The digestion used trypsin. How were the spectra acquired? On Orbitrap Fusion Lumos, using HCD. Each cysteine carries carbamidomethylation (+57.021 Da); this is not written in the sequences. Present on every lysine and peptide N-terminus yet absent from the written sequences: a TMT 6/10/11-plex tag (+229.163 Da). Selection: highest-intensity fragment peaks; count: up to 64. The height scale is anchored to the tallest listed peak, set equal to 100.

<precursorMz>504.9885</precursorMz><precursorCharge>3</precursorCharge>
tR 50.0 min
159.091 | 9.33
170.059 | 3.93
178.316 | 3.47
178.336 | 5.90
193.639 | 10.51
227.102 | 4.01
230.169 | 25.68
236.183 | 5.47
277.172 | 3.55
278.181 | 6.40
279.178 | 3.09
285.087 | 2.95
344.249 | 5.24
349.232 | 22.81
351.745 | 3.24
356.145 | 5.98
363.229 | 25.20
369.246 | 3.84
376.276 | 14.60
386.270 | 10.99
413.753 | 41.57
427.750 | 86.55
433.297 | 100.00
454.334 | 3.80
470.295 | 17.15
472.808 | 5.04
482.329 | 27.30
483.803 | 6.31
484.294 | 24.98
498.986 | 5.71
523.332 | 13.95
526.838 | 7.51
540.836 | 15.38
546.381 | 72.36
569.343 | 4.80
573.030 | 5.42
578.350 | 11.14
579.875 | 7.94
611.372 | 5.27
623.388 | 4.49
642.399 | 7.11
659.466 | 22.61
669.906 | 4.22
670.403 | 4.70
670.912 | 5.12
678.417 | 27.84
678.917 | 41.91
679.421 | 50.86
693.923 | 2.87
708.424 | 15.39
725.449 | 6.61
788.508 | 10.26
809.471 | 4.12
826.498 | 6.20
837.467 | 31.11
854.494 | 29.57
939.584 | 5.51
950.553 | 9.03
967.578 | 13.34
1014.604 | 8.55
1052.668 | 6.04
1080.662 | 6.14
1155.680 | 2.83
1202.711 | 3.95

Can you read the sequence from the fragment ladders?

The neutral mass of the precursor (m/z 504.9885, 3+) is 1511.944 Da.

Stepping through the y ions from the C-terminus, beginning from water plus a proton (19.018):
y1 376.276: +357.258 = K(+229.16)
y2 433.297: +57.021 = G
y3 546.381: +113.084 = L/I
y4 659.466: +113.085 = L/I
y5 788.508: +129.042 = E
y7 1014.604: +226.096 = a gap consistent with E + P
MH+ minus the last y ion: 498.35 = a gap consistent with L/I + R, after taking off the terminal +229.16

Take a proton (1.007) as the start and read the b series from the N-terminus:
b1 386.270: +385.263 = R with the terminal +229.16
b? 725.449: +339.179 = a stretch that the mass alone does not identify
b? 854.494: +129.045 = E
b? 967.578: +113.084 = L/I
b? 1080.662: +113.084 = L/I
Step from the final b ion to the whole peptide (MH+ - H2O): 414.28 = a gap consistent with G + K(+229.16)

The complement of y 1014.604 lies 113.08 from b 386.270: L/I

What the steps support is RL<gap 226.096>ELLGK; they leave the rest open. L is written for L/I.

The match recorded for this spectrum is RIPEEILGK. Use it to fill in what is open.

PE accounts for the 226.096 gap (calc. 226.095).
Total: 1511.944 Da calculated, 1511.944 Da from the precursor.

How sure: 99%
Fragment matches: 193.639 is b1^2, 227.102 is int. PE, 230.169 is whole tag, 356.145 is int. PEE, 363.229 is b4^2, 376.276 is y1, 386.270 is b1, 427.750 is b5^2, 433.297 is y2, 482.329 is b2-NH3, 484.294 is b6^2, 498.986 is prec-H2O^3, 540.836 is b7^2, 546.381 is y3, 569.343 is b8^2, 659.466 is y4, 708.424 is b4-NH3, 725.449 is b4, 788.508 is y5, 826.498 is a5, 837.467 is b5-NH3, 854.494 is b5, 939.584 is a6, 950.553 is b6-NH3, 967.578 is b6, 1014.604 is y7, 1052.668 is a7, 1080.662 is b7